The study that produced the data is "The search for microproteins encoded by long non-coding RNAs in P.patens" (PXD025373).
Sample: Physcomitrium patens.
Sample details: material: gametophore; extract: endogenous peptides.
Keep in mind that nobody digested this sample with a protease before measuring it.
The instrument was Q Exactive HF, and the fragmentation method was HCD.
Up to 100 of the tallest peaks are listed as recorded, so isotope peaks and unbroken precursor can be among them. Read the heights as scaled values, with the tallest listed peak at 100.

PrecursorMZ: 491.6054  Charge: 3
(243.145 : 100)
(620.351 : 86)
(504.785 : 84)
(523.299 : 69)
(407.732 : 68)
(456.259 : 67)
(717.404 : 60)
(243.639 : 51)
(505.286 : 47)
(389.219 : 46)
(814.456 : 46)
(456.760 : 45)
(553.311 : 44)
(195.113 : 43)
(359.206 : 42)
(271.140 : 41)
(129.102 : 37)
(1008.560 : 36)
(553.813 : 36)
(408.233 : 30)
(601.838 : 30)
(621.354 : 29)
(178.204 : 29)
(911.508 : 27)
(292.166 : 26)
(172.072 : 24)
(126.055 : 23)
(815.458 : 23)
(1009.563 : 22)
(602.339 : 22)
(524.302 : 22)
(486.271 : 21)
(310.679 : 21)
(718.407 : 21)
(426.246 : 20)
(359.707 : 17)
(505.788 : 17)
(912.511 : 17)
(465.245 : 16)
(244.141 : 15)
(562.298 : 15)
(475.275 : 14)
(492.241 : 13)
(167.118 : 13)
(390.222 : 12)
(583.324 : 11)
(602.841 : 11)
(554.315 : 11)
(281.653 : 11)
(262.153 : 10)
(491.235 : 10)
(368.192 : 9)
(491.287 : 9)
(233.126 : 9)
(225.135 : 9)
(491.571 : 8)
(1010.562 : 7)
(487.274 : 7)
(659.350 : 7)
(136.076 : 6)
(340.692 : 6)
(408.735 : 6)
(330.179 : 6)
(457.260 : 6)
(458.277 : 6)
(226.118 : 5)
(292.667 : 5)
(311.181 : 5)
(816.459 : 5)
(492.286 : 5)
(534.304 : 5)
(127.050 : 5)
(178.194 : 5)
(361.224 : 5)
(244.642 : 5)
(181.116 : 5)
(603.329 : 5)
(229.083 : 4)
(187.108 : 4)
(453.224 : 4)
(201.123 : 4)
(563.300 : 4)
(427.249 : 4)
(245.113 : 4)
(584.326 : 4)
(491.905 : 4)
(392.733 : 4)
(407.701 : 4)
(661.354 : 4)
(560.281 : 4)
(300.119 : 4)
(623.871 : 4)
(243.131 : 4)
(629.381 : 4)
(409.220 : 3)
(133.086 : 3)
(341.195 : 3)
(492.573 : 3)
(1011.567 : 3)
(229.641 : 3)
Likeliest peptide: GGGVPPPPPPPPPPRG, 99%
Modifications: none | Precursor mass error: +0.5 ppm | Intensity explained: 80% | Bond coverage: 10 of 15 | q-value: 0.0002
Fragment matches: 243.145 is a4, 620.351 is y6, 504.785 is y10^2, 523.299 is y5, 407.732 is y8^2, 456.259 is y9^2, 717.404 is y7, 505.286 is y10^2 isotope, 389.219 is internal-PPPP, 814.456 is y8, 456.760 is y9^2 isotope, 553.311 is y11^2, 195.113 is internal-PP, 359.206 is y7^2, 271.140 is b4, 1008.560 is y10, 553.813 is y11^2 isotope, 408.233 is y4-H2O, 601.838 is y12^2, 621.354 is y6 isotope, 911.508 is y9, 292.166 is internal-PPP, 172.072 is b3, 815.458 is y8 isotope, 1009.563 is y10 isotope, 602.339 is y12^2 isotope, 524.302 is y5 isotope, 486.271 is internal-PPPPP, 310.679 is y6^2, 718.407 is y7 isotope, 426.246 is y4, 359.707 is y7^2 isotope, 505.788 is y10^2 2nd isotope, 912.511 is y9 isotope, 465.245 is b6, 562.298 is b7, 167.118 is internal-PP-CO, 390.222 is internal-PPPP isotope, 583.324 is internal-PPPPPP, 602.841 is y12^2 2nd isotope, 554.315 is y11^2 2nd isotope, 262.153 is y5^2, 368.192 is b5, 1010.562 is y10 2nd isotope, 487.274 is internal-PPPPP isotope, 659.350 is b8, 457.260 is y9^2 2nd isotope, 311.181 is y3-H2O, 816.459 is y8 2nd isotope, 534.304 is a7, 603.329 is y6-NH3, 563.300 is b7 isotope, 427.249 is y4 isotope, 584.326 is internal-PPPPPP isotope, 409.220 is y4-NH3, 1011.567 is y10 3rd isotope